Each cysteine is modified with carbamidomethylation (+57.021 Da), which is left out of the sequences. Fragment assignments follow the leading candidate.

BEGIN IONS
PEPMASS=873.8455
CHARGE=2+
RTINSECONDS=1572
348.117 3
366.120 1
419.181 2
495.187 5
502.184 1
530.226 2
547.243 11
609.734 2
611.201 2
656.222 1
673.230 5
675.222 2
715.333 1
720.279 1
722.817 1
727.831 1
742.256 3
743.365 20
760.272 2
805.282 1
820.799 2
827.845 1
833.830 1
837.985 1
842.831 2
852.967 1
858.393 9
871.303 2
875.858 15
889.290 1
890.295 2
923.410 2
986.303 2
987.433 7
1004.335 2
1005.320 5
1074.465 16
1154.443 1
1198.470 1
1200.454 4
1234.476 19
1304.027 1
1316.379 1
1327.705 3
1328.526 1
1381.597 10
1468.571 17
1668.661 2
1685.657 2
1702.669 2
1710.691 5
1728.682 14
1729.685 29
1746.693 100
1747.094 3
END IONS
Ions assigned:
- 419.181: y3 +DER
- 547.243: y4 +Q
- 743.365: y6 +PV
- 858.393: y7 +D
- 987.433: y8 +E
- 1074.465: y9 +S
- 1234.476: y10 +C
- 673.230: b5
- 760.272: b6 +S
- 889.290: b7 +E
- 1004.335: b8 +D
- 1200.454: b10 +PV
- 1328.526: b11 +Q
- 530.226: y4-NH3
- 348.117: b3-H2O
- 495.187: b4-H2O
- 742.256: b6-H2O
- 871.303: b7-H2O
- 986.303: b8-H2O
- 1746.693: parent
Interpretation: DYSFCSEDPVQDER (firm)
Precursor error: -4.3 ppm | Explained intensity: 61% | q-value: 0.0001 | Protein match: Endoplasmic oxidoreductin (PDIGIT_LOCUS4531, A0A9W4UB47) | Location: 357-370 | Precursor neutral mass: 1745.676 Da | Residues whose order the peaks leave open: D1-F4, P9-V10, D12-R14

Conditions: This one is from Periconia digitata. The sample: strain: Y3 (CNCM I-4278); material: mycelium. Digested with trypsin. The instrument was timsTOF Pro.